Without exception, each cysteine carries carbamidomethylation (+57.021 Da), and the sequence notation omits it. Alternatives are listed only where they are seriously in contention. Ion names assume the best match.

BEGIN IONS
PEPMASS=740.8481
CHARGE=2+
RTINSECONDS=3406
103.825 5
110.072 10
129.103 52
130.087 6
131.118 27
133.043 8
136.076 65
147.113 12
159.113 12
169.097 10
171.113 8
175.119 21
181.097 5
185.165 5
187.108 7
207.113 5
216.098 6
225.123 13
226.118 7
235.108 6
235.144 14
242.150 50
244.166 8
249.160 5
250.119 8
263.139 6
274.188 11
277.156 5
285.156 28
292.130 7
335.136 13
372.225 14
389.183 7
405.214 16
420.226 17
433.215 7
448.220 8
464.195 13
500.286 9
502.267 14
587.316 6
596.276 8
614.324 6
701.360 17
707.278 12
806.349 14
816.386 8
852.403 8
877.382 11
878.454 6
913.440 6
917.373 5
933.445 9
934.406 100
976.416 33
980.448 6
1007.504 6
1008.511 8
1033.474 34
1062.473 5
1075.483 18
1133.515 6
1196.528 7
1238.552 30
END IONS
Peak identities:
mz,ion
133.043,C(cam) immonium
136.076,Y immonium
171.113,b2
175.119,y1
285.156,b3
335.136,int GNY
420.226,a4
448.220,b4
464.195,y3
707.278,y5
806.349,y6
877.382,y7
917.373,y8-17
934.406,y8
1033.474,y9
1196.528,y10
Leading candidate: LGNYVGAVQDCER (99%)
Modifications: only the fixed ones | Precursor mass error: +2.7 ppm | Share of listed intensity explained: 40% | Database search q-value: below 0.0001 | Protein match: Small glutamine-rich tetratricopeptide repeat-containing protein alpha (Sgta, Q8BJU0) | Residues: 139-151 | Observed mass: 1479.682 Da | Order not fixed by the main ion series: L1-G2, Q9-D10, C11-E12

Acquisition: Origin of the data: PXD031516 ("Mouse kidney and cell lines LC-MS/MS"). The sample under study is from Mus musculus. Sample details: genotype: wild type. Digested with trypsin. Fragment ions were generated by HCD.